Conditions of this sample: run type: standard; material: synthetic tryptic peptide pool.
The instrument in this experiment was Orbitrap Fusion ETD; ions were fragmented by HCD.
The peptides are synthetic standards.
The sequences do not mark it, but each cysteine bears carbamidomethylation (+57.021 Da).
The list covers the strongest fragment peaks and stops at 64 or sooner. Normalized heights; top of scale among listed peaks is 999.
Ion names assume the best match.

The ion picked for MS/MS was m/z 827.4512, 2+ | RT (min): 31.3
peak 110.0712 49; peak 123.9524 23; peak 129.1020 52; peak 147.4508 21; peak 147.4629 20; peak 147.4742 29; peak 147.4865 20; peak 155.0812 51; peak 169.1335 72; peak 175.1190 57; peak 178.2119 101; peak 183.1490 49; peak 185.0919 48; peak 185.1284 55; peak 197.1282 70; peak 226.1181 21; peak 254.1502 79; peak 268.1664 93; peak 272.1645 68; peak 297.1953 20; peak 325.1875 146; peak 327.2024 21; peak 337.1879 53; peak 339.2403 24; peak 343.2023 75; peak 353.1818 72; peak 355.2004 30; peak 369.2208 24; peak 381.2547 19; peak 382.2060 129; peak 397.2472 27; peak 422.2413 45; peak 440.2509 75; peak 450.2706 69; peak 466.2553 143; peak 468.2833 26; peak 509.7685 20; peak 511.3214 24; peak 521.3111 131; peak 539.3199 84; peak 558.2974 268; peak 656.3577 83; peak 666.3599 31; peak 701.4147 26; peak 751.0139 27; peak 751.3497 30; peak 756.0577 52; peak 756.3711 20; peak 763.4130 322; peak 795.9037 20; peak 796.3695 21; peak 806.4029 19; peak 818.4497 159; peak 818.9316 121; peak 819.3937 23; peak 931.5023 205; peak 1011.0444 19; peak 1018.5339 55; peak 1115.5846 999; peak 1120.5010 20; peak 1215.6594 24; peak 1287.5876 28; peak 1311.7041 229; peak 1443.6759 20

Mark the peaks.
y11 (1115.58) | y7 (763.41) | y11 2+ (558.30) | b14 (1311.70) | y9 (931.50) | precursor-H2O 2+ (818.45) | b4-H2O (325.19) | y9 2+ (466.26) | b6-H2O (521.31) | precursor-NH3 2+ (818.93) | internal-APV (268.17) | b6 (539.32) | y13 2+ (656.36) | b3-H2O (254.15) | b4 (343.20) | b5 (440.25) | internal-PSPA (353.18) | internal-PV-CO (169.13) | internal-PV (197.13) | b3 (272.16) | y1 (175.12) | b2 (185.13) | y10 (1018.53) | internal-PS (185.09) | b5-H2O (422.24) | y6 (666.36) | internal-SAPV (355.20) | a6 (511.32) | y10 2+ (509.77)

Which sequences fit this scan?
LASAPVPSPAPPPEAPR
ID confidence: 98%

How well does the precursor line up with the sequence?
Theoretical m/z = 827.4516, thus error = -0.5 ppm.